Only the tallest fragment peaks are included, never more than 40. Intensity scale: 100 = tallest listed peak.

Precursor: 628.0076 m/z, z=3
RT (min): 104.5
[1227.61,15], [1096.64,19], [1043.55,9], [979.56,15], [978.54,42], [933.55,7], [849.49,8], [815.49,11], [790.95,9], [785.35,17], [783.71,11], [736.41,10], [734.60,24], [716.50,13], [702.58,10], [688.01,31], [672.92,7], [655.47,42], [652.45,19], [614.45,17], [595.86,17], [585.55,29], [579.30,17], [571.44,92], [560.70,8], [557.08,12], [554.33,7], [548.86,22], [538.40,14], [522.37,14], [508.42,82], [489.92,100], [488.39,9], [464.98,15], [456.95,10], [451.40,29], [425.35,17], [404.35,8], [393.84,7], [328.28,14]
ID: IAPPEAPVTGYMFGK[TMTpro] 0.99
Formula: C82[13C]7H137N17[15N]2O23S
Calculated mass: 1881.0031 Da
Mass error: -1.1 ppm
Protein match: Poly [ADP-ribose] polymerase 1 (PARP1, P09874)
Taxon: Homo sapiens
Measured neutral mass: 1881.001 Da
Peak labels: 328.28 [y3++]; 393.84 [y4++]; 451.40 [y1]; 508.42 [y2]; 548.86 [b11++]; 554.33 [y7++]; 579.30 [b6]; 614.45 [b12++]; 652.45 [y9++]; 655.47 [y3]; 688.01 [b13++ or y10++]; 716.50 [b14++]; 849.49 [y13++]; 933.55 [b10]; 1096.64 [b11]; 1227.61 [b12]

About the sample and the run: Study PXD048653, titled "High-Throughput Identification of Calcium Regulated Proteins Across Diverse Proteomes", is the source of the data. Species of origin: Homo sapiens. Digestion enzyme: trypsin. Instrument: Orbitrap Eclipse; fragmentation: CID. Fragments were measured at unit resolution, so match them within 0.5 m/z.